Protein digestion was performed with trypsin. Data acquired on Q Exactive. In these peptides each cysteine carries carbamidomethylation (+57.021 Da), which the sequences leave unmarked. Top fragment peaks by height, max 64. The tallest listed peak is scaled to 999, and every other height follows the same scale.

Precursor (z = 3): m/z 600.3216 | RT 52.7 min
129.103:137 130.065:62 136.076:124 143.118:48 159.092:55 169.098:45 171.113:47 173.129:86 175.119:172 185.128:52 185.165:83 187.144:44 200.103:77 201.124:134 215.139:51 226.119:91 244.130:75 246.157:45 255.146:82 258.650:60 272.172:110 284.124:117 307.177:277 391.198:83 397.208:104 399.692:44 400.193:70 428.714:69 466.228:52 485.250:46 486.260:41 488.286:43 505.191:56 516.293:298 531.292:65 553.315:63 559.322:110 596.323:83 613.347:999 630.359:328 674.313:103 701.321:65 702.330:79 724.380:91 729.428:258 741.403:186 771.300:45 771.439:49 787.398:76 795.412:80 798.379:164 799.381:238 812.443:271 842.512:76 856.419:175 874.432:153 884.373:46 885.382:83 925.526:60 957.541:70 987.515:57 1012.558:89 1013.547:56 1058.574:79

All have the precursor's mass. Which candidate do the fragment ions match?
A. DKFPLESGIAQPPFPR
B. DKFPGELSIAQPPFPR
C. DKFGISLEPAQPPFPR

Choice B, DKFPGELSIAQPPFPR. For the b and y ions, the match counts are 13 for A, 16 for B and 11 for C.

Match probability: 99%
Interpreted peaks:
  613.347 y5
  516.293 y4
  307.177 y5(2+)
  812.443 y7
  741.403 y6
  856.419 b8-18
  175.119 y1
  874.432 b8
  201.124 LS internal
  284.124 PGE internal
  272.172 y2
  397.208 PGEL internal
  674.313 b6
  226.119 b2-18
  724.380 y6-17
  1012.558 y9
  173.129 LS-28 internal
  596.323 y5-17
  391.198 b3
  255.146 y2-17
  795.412 y7-17
  200.103 AQ internal
  787.398 b7
  244.130 b2
  428.714 b8-18(2+)
  258.650 y4(2+)
  925.526 y8
  987.515 b9
  185.128 IA internal
Probably mixed in: EHPEYDLLPSEYFR [z=3] - y3 485.250, y5 701.321, b6 771.300, y6 798.379, b7 884.373